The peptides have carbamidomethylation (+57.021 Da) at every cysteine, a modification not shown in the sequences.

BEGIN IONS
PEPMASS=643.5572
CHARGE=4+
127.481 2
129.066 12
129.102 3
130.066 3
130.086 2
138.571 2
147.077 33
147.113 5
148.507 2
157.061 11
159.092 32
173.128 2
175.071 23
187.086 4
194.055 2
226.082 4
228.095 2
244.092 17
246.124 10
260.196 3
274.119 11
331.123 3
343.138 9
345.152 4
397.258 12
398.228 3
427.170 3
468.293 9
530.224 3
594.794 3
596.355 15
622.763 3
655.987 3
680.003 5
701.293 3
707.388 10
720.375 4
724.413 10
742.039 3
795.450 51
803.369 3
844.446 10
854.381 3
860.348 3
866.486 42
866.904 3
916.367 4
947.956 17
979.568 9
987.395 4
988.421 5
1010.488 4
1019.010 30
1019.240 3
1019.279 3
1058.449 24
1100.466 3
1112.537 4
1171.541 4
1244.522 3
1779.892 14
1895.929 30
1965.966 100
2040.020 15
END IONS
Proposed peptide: SSSSWAADEEREEQLAAQQAHIK (0.99)
Mods: none
Theoretical neutral mass: 2570.1997 Da
Error: -0.0 ppm
Order not fixed by the main ion series: S3-W5, E9-Q14
Peaks accounted for: y1 at 147.113 | y2 at 260.196 | y3 at 397.258 | y4 at 468.293 | y5 at 596.355 | y6 at 724.413 | y7 at 795.450 | y7^2 at 398.228 | y8 at 866.486 | y9 at 979.568 | y15 at 1779.892 | y16^2 at 947.956 | y17 at 1965.966 | y17^3 at 655.987 | y18^2 at 1019.010 | b2 at 175.071 | b18^2 at 988.421 | y1-H2O at 129.102 | y1-NH3 at 130.086 | y6-NH3 at 707.388 | y18-NH3^2 at 1010.488 | b2-H2O at 157.061 | b3-H2O at 244.092 | b4-H2O at 331.123 | a2 at 147.077 | internal-SW-CO at 246.124 | internal-SW at 274.119 | internal-DEER at 530.224 | Imm-W at 159.092

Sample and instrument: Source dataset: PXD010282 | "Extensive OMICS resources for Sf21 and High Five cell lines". Organisms in this study: Spodoptera frugiperda and Trichoplusia ni. Conditions of this sample: strain: High Five; material: cells; extract: tryptic peptides, high pH reversed-phase prefractionated; method: MaxQuant Andromeda peak list, HCD FTMS. Enzyme used for proteolysis: trypsin. Multiply charged fragments may be listed at their singly charged m/z, since the data were charge-deconvoluted.